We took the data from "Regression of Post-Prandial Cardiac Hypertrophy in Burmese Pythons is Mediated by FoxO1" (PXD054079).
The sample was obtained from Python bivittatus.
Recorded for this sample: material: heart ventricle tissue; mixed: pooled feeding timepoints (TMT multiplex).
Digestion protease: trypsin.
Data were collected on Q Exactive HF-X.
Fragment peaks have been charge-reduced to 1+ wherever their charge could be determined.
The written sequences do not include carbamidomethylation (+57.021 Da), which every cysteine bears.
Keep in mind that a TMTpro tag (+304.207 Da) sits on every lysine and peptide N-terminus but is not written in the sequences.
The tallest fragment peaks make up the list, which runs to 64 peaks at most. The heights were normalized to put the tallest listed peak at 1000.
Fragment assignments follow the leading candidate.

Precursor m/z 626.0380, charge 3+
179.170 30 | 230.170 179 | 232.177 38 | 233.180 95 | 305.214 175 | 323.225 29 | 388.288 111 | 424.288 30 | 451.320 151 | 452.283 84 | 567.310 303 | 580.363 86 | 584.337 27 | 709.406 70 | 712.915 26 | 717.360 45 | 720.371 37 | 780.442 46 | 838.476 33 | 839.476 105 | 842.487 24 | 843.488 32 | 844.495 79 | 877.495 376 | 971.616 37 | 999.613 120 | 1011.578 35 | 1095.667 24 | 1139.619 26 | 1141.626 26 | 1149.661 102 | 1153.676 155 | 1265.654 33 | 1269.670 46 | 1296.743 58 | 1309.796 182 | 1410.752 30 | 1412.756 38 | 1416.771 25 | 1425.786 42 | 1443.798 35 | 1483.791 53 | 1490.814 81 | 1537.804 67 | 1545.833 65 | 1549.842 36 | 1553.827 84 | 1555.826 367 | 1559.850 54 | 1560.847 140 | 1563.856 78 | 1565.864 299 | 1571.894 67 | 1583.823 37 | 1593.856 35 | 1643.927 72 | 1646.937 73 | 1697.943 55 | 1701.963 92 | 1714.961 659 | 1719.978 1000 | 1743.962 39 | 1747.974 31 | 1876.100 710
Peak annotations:
- y1 +K, 451.320
- y2 +E, 580.363
- y3 +E, 709.406
- y4 +A, 780.442
- y5 +P, 877.495
- y6 +K, 1309.796
- y7++ +D, 712.915
- b1 +F, 452.283
- b2 +D, 567.310
- b3 +K, 999.613
- b6 +PAE, 1296.743
- b7 +E, 1425.786
- a1, 424.288
- a3, 971.616
- prec, 1876.100
- cleaved tag, 305.214
Top hit: FDKPAEEK
Certainty: firm, 99%
Modified residues: only the fixed ones
Formula: C67[13C]21H141N13[15N]6O24
Precursor mass error: -0.1 ppm
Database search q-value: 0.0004
Protein: Plasminogen activator inhibitor 1 RNA-binding protein isoform X1 (SERBP1, A0A9F5MV49)
Precursor neutral mass: 1875.092 Da
Residues whose order the peaks leave open: none